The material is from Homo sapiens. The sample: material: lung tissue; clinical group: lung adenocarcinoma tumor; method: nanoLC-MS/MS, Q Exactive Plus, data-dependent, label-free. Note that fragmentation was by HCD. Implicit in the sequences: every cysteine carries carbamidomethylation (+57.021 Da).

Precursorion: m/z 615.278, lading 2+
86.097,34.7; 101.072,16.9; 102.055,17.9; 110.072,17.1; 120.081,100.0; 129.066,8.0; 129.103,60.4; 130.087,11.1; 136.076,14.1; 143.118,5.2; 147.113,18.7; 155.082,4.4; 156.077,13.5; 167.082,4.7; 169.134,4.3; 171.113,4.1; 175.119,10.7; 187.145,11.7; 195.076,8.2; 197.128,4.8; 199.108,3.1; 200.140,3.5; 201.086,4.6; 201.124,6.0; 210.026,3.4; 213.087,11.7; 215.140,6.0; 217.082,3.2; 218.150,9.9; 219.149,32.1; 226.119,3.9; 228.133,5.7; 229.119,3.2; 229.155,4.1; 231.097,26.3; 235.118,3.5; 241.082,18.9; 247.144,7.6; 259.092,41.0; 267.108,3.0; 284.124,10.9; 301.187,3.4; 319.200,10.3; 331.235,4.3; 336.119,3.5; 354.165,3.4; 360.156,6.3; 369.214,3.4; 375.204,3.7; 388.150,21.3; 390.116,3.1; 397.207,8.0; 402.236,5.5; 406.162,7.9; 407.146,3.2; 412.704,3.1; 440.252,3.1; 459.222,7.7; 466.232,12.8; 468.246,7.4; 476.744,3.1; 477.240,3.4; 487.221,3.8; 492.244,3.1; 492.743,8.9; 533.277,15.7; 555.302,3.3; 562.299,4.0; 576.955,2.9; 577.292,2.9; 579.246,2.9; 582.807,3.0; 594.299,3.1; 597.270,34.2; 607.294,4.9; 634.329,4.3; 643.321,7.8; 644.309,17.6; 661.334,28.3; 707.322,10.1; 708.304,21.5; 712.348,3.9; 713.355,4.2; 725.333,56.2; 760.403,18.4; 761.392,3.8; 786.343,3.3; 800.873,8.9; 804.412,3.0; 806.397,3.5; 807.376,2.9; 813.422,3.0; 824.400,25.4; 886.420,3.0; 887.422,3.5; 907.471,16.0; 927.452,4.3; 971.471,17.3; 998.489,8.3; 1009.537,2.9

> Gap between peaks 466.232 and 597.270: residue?
The observed gap, 131.038, agrees with the residue mass of methionine (M), 131.040.

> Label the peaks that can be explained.
147.11 is y1+ +K, 218.15 is y2+ +A, 319.20 is y3+ +T, 466.23 is y4+ +M(+15.99), 597.27 is y5+ +M, 725.33 is y6+ +Q, 824.40 is y7+ +V, 412.70 is y7++, 971.47 is y8+ +F, 259.09 is b2+ +EE, 406.16 is b3+ +F, 129.10 is y1-H2O+, 130.09 is y1-NH3+, 200.14 is y2-H2O+, 201.12 is y2-NH3+, 301.19 is y3-H2O+, 402.24 is y4-CH4SO+, 533.28 is y5-CH4SO+, 661.33 is y6-CH4SO+, 707.32 is y6-H2O+, 708.30 is y6-NH3+, 354.17 is y6-H2O++, 760.40 is y7-CH4SO+, 806.40 is y7-H2O+, 807.38 is y7-NH3+, 907.47 is y8-CH4SO+, 241.08 is b2-H2O+, 388.15 is b3-H2O+, 487.22 is b4-H2O+, 102.06 is a1+, 231.10 is a2+, 219.15 is int FV-CO, 228.13 is int VQ, 247.14 is int FV, 375.20 is int FVQ, 101.07 is immonium Q, 120.08 is immonium F

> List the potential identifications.
EEFVQMM(+15.99)TAK, probability 0.95